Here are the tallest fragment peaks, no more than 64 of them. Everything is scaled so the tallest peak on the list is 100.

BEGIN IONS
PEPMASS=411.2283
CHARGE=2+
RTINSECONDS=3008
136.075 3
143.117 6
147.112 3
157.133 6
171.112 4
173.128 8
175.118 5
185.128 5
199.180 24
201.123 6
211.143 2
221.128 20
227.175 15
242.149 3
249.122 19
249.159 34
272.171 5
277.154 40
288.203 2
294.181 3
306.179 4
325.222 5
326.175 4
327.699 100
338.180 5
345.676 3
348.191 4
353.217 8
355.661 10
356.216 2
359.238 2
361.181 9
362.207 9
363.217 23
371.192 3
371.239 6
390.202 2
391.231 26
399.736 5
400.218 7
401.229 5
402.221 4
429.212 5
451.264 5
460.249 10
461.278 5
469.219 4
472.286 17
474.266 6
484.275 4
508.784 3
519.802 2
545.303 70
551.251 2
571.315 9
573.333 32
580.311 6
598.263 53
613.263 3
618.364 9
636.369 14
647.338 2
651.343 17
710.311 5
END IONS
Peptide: YLADALR [probable, 95%]
PTMs: none | Formula: C37H60N10O11 | Matched intensity: 24% | Bonds covered: 5 of 6 | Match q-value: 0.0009 | Neutral mass: 820.442 Da
Interpreted peaks: 175.118: y(1), 288.203: y(2), 359.238: y(3), 474.266: y(4), 545.303: y(5), 277.154: b(2), 348.191: b(3), 647.338: b(6), 249.159: a(2), 402.221: precursor-H2O(2+), 371.192: LADA internal, 136.075: imm(Y)

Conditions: The protease used was trypsin. Acquisition: CID on LTQ Orbitrap Velos.